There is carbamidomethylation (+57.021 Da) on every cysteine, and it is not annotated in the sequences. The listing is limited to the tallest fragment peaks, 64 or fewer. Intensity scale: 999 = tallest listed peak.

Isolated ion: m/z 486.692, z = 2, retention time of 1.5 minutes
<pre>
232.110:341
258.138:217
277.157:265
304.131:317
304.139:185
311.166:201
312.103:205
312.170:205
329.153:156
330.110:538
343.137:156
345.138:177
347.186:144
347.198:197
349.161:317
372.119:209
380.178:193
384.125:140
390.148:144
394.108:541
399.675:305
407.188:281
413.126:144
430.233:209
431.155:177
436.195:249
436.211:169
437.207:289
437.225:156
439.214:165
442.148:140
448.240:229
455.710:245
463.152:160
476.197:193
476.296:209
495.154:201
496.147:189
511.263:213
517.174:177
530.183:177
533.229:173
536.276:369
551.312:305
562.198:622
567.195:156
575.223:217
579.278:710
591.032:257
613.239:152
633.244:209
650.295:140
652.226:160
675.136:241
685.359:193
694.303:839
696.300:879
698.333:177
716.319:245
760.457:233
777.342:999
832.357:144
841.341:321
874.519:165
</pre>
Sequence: MM[Oxidation]DMTAEK
Certainty: 0.75
Other contenders: M[Oxidation]MDMTAEK - 0.20
Peak annotations for the leading candidate: y4+ = 448.24, y5+ = 579.28, y6+ = 694.30, y7+ = 841.34, b3+ = 394.11, y4-H2O+ = 430.23, y7-CH4SO+ = 777.34, b3-CH4SO+ = 330.11, b5-CH4SO+ = 562.20

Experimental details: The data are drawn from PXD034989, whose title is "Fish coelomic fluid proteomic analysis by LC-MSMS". The protein sample was treated with trypsin for digestion. Measured on timsTOF Pro.